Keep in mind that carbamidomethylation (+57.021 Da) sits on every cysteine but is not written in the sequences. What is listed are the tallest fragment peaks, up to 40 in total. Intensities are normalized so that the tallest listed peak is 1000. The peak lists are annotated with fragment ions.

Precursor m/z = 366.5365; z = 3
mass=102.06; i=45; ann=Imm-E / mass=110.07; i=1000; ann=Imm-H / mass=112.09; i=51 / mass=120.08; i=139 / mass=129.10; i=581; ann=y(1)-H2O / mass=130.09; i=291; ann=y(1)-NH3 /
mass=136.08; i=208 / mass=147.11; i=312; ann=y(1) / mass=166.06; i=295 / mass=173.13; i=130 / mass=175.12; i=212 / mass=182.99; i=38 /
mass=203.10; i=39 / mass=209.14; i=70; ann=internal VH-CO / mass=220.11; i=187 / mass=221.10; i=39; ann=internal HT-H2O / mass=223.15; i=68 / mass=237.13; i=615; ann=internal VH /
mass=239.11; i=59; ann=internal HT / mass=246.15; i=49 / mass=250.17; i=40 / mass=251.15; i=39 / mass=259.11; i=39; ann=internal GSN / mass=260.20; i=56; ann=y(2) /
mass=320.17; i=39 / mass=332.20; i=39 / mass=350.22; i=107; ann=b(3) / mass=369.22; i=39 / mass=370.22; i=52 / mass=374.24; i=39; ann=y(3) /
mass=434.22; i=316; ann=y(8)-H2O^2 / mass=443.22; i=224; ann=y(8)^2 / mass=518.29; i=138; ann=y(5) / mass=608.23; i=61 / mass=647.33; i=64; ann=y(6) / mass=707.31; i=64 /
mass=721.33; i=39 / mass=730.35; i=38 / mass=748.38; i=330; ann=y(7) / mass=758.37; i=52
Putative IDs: {"LVHTEGSNIK": "99%"}
Modifications: none
Elemental formula: C47H80N14O16
Theoretical neutral mass: 1096.5877 Da
Bond coverage: 7 of 9
Protein match: DNA-directed RNA polymerase subunit (NCU01638, F5HFM2)
Residues: 1550-1559
Protein's organism: Neurospora crassa
Measured neutral mass: 1096.588 Da

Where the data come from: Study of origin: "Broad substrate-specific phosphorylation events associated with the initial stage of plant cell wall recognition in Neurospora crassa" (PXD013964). The origin of the sample is Neurospora crassa. Recorded for this sample: strain: FGSC 2489; genotype: wild type; medium: Vogel's salts, pre-grown on 2% sucrose; treatment: glucomannodextrins; dose: 2 mM; time: 2 minute. Proteins were proteolysed with trypsin. Instrument used: Q Exactive.